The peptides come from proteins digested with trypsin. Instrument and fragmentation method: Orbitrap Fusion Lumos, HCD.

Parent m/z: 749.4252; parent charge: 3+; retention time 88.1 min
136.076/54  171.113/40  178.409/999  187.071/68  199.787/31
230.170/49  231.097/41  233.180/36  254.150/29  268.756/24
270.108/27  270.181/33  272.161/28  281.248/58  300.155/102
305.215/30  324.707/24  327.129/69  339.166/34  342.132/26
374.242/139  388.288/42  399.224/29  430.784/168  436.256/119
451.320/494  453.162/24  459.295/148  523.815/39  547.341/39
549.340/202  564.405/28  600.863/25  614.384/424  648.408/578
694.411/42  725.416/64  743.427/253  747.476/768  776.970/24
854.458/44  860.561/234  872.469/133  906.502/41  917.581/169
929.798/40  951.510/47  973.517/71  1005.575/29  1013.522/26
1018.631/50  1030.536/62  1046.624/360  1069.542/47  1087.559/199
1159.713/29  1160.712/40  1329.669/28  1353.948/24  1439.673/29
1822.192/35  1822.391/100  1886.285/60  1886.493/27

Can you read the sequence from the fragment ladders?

For the precursor at m/z 749.4252 in charge state 3+, the neutral mass is 2245.254 Da.

The y-ion series, read from the C-terminus, with a start of 19.018 (water plus a proton):
y1 451.320: +432.302 = K(+304.21)
y2 614.384: +163.064 = Y
y3 743.427: +129.043 = E
y4 872.469: +129.042 = E
y5 973.517: +101.048 = T
y6 1030.536: +57.019 = G
y7 1087.559: +57.023 = G
The gap from the last y ion to the whole peptide (MH+) is 1158.70, which corresponds to residues left unassigned

Beginning at a proton (1.007), read the b ions from the N-terminus:
b1 436.256: +435.249 = M with the terminal +304.21
b2 549.340: +113.084 = L/I
b3 648.408: +99.068 = V
b4 747.476: +99.068 = V
b5 860.561: +113.085 = L/I
b6 917.581: +57.020 = G
b7 1046.624: +129.043 = E
b8 1159.713: +113.089 = L/I

The peptide matched here is [+304.2071]-MIVVLGEIGGTEEYK[+304.2071]; its mass is calculated as 2245.253 Da. The ladders do not distinguish L from I.

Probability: 99%
Annotated peaks: 451.320 -> y1 +K[+304.2071]; 614.384 -> y2 +Y; 743.427 -> y3 +E; 872.469 -> y4 +E; 973.517 -> y5 +T; 1030.536 -> y6 +G; 1087.559 -> y7 +G; 436.256 -> b1 +[+304.2071]-M; 549.340 -> b2 +I; 648.408 -> b3 +V; 747.476 -> b4 +V; 860.561 -> b5 +L; 917.581 -> b6 +G; 1046.624 -> b7 +E; 1159.713 -> b8 +I; 725.416 -> y3-H2O; 854.458 -> y4-H2O; 1069.542 -> y7-H2O; 1018.631 -> a7; 171.113 -> int. LG; 187.071 -> int. GE; 231.097 -> int. TE; 270.181 -> int. VLG; 300.155 -> int. LGE; 399.224 -> int. VLGE; 136.076 -> Imm-Y; 305.215 -> cleaved tag; 1160.712 -> b8 13C